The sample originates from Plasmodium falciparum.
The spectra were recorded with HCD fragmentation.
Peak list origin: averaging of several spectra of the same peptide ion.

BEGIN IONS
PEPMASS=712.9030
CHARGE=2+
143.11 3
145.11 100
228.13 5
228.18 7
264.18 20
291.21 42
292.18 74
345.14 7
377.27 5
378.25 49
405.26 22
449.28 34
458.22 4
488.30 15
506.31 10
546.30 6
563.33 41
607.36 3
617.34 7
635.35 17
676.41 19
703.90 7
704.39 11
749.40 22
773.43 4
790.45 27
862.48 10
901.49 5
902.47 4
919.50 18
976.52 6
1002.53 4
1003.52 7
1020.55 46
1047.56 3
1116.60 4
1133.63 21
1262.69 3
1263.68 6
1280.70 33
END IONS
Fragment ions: 291.21 [y1], 378.25 [y2], 449.28 [y3], 563.33 [y4], 676.41 [y5], 790.45 [y6], 919.50 [y7], 1020.55 [y8], 1133.63 [y9], 292.18 [b1], 405.26 [b2], 506.31 [b3], 635.35 [b4], 749.40 [b5], 862.48 [b6], 976.52 [b7], 1047.56 [b8], 546.30 [y4-NH3], 773.43 [y6-NH3], 901.49 [y7-H2O], 902.47 [y7-NH3], 1002.53 [y8-H2O], 1003.52 [y8-NH3], 488.30 [b3-H2O], 617.34 [b4-H2O], 264.18 [a1], 377.27 [a2], 607.36 [a4], 703.90 [precursor-H2O++], 704.39 [precursor-NH3++], 228.13 [NL internal], 345.14 [TEN internal], 458.22 [ITEN internal], 145.11 [intact tag]
Candidate: (itraq4)-FITENLNASK(itraq4)
Certainty: firm
Theoretical neutral mass: 1423.7915 Da
Matched intensity: 92%
Bonds covered: 9 of 9